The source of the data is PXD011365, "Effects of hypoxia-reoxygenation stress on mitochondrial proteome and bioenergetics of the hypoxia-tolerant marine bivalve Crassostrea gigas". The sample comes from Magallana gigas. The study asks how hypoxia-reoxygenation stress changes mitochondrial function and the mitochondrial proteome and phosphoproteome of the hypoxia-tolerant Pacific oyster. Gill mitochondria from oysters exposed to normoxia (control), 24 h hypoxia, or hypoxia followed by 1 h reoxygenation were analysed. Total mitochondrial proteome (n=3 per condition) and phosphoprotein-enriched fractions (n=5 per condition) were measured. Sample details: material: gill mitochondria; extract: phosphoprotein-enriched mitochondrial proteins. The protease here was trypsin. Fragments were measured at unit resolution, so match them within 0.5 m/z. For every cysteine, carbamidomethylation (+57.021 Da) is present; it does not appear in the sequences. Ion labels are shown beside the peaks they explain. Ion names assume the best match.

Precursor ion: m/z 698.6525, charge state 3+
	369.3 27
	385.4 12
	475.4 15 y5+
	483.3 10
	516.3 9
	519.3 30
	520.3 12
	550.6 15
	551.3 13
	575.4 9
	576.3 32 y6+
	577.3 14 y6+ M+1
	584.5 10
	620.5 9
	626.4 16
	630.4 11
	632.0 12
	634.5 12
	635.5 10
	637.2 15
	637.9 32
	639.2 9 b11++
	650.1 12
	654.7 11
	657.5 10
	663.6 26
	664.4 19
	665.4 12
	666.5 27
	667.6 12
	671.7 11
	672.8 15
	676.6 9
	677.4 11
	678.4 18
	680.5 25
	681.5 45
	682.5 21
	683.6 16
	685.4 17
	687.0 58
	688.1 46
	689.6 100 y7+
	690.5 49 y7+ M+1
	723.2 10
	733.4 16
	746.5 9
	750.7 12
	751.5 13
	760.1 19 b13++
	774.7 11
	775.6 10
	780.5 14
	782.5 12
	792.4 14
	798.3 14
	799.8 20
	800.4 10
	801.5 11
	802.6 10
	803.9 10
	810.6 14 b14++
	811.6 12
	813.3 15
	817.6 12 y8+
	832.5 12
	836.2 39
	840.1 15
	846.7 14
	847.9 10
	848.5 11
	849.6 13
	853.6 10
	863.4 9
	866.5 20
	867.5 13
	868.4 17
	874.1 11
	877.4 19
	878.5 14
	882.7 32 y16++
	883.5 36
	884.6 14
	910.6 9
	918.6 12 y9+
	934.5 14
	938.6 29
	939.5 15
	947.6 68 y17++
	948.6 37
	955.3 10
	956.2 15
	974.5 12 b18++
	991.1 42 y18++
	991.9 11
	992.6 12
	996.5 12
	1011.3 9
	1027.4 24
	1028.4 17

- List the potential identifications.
  * LSESESDHCMTQLTGTLGK	secure, 99%

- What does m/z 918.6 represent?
  The ion at m/z 918.6 is y9+, corresponding to the last 9 residues (TQLTGTLGK), charge 1+.

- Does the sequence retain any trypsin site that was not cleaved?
  No missed sites.

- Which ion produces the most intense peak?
  Peak at m/z 689.6, assigned y7+: the last 7 residues (LTGTLGK), charge 1+.